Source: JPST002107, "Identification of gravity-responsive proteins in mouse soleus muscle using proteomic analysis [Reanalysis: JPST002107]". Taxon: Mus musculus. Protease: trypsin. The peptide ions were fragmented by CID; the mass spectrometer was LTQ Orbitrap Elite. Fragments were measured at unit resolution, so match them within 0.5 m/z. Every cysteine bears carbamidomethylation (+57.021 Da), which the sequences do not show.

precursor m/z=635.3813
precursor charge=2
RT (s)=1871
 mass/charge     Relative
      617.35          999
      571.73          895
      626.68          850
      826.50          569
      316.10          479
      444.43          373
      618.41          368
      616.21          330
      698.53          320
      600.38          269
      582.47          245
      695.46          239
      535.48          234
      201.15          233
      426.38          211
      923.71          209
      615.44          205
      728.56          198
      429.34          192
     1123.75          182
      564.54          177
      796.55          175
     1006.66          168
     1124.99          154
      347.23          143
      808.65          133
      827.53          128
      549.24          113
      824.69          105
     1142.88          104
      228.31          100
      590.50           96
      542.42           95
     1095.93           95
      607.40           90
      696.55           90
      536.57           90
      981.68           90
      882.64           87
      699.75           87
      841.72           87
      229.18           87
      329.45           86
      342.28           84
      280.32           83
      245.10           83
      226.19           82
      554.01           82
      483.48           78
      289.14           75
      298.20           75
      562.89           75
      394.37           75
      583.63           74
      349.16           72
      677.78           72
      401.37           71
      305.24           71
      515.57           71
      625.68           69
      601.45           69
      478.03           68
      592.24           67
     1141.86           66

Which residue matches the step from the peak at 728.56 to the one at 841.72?
The residue mass of leucine or isoleucine (L/I) is 113.08, which matches the gap of 113.16.

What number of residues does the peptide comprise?
The peptide has 11 residues.

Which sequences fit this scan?
AEDLLRKPTVK (prob. 0.99)

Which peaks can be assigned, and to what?
y3 at 347.23, y4 at 444.43, y6 at 728.56, y7 at 841.72, y8^2 at 478.03, y9^2 at 535.48, b2 at 201.15, b3 at 316.10, b4 at 429.34, b5 at 542.42, b6 at 698.53, b7 at 826.50, b8 at 923.71, b10 at 1123.75, y2-H2O at 228.31, y4-H2O at 426.38, y7-NH3 at 824.69, b3-H2O at 298.20, b7-H2O at 808.65, b9-H2O at 1006.66, a4 at 401.37, precursor-H2O^2 at 626.68, b7 iso1 at 827.53

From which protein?
Myosin-binding protein C, slow-type (Mybpc1, A0A571BEN1), residues 70 to 80.

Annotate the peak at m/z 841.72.
The m/z 841.72 peak is y7, meaning the last 7 residues (LRKPTVK), charge 1+.

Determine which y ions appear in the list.
y3, y4, y6, y7, y8 and y9.

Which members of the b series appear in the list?
b2, b3, b4, b5, b6, b7, b8 and b10.